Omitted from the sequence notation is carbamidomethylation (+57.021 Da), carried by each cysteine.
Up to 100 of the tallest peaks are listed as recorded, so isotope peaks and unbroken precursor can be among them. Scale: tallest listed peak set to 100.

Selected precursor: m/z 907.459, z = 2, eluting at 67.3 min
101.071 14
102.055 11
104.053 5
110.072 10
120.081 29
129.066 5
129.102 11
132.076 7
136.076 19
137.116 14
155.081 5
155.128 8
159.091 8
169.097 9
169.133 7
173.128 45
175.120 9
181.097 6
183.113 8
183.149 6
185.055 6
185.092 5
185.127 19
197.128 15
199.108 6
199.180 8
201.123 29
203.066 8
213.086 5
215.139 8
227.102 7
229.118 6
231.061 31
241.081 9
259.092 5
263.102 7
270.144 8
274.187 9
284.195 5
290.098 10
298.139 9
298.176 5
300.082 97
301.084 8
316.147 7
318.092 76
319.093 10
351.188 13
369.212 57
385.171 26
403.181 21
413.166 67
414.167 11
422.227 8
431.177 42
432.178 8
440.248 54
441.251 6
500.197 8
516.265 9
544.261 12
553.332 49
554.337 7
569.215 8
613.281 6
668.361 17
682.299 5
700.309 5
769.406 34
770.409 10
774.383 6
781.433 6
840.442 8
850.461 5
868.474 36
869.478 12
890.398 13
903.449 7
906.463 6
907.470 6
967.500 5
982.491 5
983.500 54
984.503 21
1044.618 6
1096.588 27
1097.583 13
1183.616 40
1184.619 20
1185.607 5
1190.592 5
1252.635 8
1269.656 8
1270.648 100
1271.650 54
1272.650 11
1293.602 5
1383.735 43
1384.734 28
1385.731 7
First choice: DDSIISSLDVTDIAPSR(+10.01) - 0.99
Mods: a heavy SILAC label on R17; Formula: C69[13C]6H126N16[15N]4O31; Calculated mass: 1812.8981 Da; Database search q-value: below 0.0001; Protein match: DNA repair protein XRCC4 (XRCC4, Q13426); Protein positions: 254-270; Protein's organism: Homo sapiens; Observed mass: 1812.903 Da; Stretches of unproven order: P15-S16
Peak labels:
  185.127 y1
  369.212 y3
  440.248 y4
  553.332 y5
  668.361 y6
  769.406 y7
  868.474 y8
  983.500 y9
  1096.588 y10
  1183.616 y11
  1270.648 y12
  1383.735 y13
  231.061 b2
  318.092 b3
  431.177 b4
  544.261 b5
  850.461 y8-H2O
  1252.635 y12-H2O
  300.082 b3-H2O
  413.166 b4-H2O
  613.281 b6-H2O
  700.309 b7-H2O
  203.066 a2
  290.098 a3
  403.181 a4
  516.265 a5
  169.097 int AP
  173.128 int SI-CO
  183.113 int SI-H2O
  185.092 int PS
  201.123 int SI
  229.118 int LD
  301.084 b3-H2O isotope
  319.093 b3 isotope
  414.167 b4-H2O isotope
  432.178 b4 isotope
  441.251 y4 isotope
  554.337 y5 isotope
  770.409 y7 isotope
  869.478 y8 isotope
  984.503 y9 isotope
  1097.583 y10 isotope
  1184.619 y11 isotope
  1271.650 y12 isotope
  1272.650 y12 2nd isotope
  1384.734 y13 isotope
  1385.731 y13 2nd isotope

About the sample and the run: Sample from Homo sapiens. The study seeks nuclear proteins that bind specifically to nucleosomes carrying H2A lysine 119 monoubiquitination. Immobilised unmodified H2A or H2AK119ub1 mononucleosomes were incubated with SILAC light or heavy 293T nuclear extracts, and the pull-downs were combined and analysed in forward and label-swapped reverse experiments, each in duplicate. Experimental condition: strain: HEK293T; material: nuclear extract pull-down; extract: mononucleosome pull-down, in-gel digest; bait: H2AK119ub1 mononucleosome and unmodified H2A mononucleosome mixed. The protease used was trypsin. The fragmentation method was HCD, and the measurements were made on Q Exactive.